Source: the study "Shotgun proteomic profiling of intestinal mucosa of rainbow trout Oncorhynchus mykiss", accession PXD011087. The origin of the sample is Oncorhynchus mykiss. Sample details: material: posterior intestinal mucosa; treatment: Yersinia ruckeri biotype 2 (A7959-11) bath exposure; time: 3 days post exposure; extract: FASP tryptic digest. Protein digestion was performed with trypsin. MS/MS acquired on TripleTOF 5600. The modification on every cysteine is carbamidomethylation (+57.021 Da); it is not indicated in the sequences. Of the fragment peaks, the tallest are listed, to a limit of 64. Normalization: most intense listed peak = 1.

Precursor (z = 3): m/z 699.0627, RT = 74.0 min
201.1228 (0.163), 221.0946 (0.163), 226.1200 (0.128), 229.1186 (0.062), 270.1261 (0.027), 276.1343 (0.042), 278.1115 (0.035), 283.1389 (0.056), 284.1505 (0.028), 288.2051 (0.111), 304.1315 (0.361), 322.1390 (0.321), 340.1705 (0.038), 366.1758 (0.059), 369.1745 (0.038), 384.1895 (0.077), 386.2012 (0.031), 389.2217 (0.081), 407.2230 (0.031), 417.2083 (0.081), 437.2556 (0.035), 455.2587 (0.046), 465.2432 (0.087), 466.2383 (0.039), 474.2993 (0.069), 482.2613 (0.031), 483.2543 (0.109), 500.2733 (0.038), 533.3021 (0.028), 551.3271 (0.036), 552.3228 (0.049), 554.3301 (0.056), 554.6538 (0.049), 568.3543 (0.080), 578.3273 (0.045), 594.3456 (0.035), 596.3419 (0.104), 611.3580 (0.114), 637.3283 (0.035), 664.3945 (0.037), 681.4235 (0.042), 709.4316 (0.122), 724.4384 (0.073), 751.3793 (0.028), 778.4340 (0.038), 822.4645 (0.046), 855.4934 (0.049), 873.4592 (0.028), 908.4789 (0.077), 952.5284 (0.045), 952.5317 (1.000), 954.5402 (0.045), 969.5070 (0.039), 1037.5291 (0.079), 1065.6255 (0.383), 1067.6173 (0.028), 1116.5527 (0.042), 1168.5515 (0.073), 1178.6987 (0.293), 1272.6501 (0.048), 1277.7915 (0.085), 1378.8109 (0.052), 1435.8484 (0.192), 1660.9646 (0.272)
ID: GYTIPQGTVILPMLHSVLR - near certain
Monoisotopic mass: 2094.1660 Da
Mass error: +0.1 ppm
Backbone bonds with an ion: 14 of 18
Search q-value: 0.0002
Precursor neutral mass: 2094.166 Da
Fragment ions: y8 952.5317; y9 1065.6255; b3-H2O 304.1315; b3 322.1390; y10 1178.6987; y15 1660.9646; y13 1435.8484; b2 221.0946; TV internal 201.1228; PQ internal 226.1200; y13-H2O^2+ 709.4316; y5 611.3580; y2 288.2051; PQGTV internal 483.2543; PQGTVI internal 596.3419; y11 1277.7915; b4-H2O 417.2083; PQGT internal 384.1895; y6 724.4384; y4 474.2993; PQG internal 283.1389; y12 1378.8109; y7 855.4934; y15-NH3^2+ 822.4645; b18-NH3^2+ 952.5284; y5-NH3 594.3456; QGTV internal 386.2012